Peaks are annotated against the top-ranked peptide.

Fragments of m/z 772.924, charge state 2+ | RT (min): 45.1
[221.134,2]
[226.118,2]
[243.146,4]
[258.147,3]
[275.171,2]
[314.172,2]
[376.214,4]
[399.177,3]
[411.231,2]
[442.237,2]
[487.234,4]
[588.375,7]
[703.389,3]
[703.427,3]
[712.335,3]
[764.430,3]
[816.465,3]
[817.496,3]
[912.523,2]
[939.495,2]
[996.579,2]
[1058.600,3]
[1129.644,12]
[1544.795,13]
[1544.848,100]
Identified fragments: 258.147 y2-NH3, 275.171 y2, 314.172 AEL internal, 376.214 y3, 399.177 b3-NH3, 487.234 b4, 588.375 y5, 703.389 y6, 712.335 b6-NH3, 912.523 y8-NH3, 1058.600 y9, 1129.644 y10
Match: [+42.0106]-MNKAELIDVLTQK
Confidence: fairly confident
Also possible: MNK[+42.0106]AELIDVLTQK (doubtful)
Chemical formula: C67H117N17O22S
Backbone bonds with an ion: 6 of 12
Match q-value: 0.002
Protein: DNA-binding protein HupB (hupB, P9WMK7)
Location: 3-15
Neutral mass: 1543.833 Da

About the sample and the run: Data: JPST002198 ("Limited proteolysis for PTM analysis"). Proteins were proteolysed with trypsin. Spectra from TripleTOF 5600.